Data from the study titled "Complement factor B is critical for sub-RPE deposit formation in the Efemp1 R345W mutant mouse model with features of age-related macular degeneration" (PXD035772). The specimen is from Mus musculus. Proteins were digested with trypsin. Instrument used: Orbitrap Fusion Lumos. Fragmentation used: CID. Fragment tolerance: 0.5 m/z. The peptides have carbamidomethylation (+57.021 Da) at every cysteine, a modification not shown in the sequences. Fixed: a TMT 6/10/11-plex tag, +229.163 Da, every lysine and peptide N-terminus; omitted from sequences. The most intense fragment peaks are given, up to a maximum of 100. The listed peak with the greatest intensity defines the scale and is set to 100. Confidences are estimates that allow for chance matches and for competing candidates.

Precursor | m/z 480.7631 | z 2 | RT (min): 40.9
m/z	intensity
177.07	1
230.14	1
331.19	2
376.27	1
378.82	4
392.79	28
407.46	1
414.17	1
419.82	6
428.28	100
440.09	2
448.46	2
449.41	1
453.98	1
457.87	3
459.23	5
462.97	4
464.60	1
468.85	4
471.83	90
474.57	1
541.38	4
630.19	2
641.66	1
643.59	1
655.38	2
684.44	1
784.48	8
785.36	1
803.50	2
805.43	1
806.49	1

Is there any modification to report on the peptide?
The answer is no.

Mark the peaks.
428.28 b2, 541.38 b3, 655.38 b4, 784.48 b5, 471.83 precursor-18^2+, 785.36 b5 13C

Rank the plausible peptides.
TPINEAS, probability 0.95